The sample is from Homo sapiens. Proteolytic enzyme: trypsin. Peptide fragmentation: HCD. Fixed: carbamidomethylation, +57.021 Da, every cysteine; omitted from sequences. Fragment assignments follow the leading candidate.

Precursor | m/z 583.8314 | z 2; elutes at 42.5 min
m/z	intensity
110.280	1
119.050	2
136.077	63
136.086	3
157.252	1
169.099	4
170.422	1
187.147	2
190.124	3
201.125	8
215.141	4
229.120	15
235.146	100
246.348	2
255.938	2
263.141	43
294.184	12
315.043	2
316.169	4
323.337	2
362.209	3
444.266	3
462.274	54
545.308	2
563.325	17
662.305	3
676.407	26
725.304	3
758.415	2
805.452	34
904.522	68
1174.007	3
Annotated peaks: 294.184 y2 +FK | 462.274 y4 +PA | 563.325 y5 +T | 676.407 y6 +I | 805.452 y7 +Q(+0.98) | 904.522 y8 +V | 263.141 b2 +YV | 362.209 b3 +V | 444.266 y4-H2O | 545.308 y5-H2O | 235.146 a2 | 169.099 internal-PA | 187.147 internal-IT-CO | 201.125 internal-VQ(+0.98)-CO | 215.141 internal-IT | 229.120 internal-VQ(+0.98) | 316.169 internal-PAF | 136.077 imm(Y)
Best hit: YVVQ(+0.98)ITPAFK
Posterior probability: 99%
Modified residues: deamidation on Q4
Monoisotopic mass: 1165.6383 Da
Precursor mass error: +8.5 ppm
Explained intensity: 94%
Neutral mass: 1165.648 Da
Stretches of unproven order: Y1-V2, P7-A8, F9-K10